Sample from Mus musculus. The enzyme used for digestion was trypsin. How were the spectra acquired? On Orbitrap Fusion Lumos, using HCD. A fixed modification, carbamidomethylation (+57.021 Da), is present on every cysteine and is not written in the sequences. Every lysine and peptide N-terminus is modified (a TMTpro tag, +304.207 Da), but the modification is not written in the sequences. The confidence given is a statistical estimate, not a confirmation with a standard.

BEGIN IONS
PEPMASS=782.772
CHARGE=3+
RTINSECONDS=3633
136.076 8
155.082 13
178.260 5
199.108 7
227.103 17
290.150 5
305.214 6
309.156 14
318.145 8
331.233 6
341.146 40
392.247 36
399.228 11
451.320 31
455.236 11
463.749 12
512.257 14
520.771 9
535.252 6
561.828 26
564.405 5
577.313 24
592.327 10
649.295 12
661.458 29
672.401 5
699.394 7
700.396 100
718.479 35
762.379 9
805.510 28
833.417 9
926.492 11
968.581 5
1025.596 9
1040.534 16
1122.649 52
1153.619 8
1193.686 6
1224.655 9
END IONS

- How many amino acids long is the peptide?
  A total of 17 residues.

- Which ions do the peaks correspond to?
  Imm-Y (136.076), int PG (155.082), int PE-CO (199.108), int PE (227.103), cleaved tag (305.214), int PPN (309.156), int PGY (318.145), y3++ (331.233), int NPE (341.146), b1 (392.247), y1 (451.320), int PPNPE (535.252), y8++ (561.828), y2 (564.405), int PPNPEN (649.295), y3 (661.458), a4 (672.401), b4 (700.396), y4 (718.479), y5 (805.510), b6 (926.492), y6 (968.581), y7 (1025.596), b7 (1040.534), y8 (1122.649), b8 (1153.619), y9 (1193.686), b9 (1224.655)

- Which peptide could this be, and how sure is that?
  #1 SPPNPENIAPGYSGPLK (prob. 0.99)

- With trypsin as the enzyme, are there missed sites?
  None were missed.

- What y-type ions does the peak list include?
  y1, y2, y3, y4, y5, y6, y7, y8 and y9.

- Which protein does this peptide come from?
  Myozenin-2 (Myoz2, Q9JJW5), residues 116 to 132.

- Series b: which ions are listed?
  b1, b4, b6, b7, b8 and b9.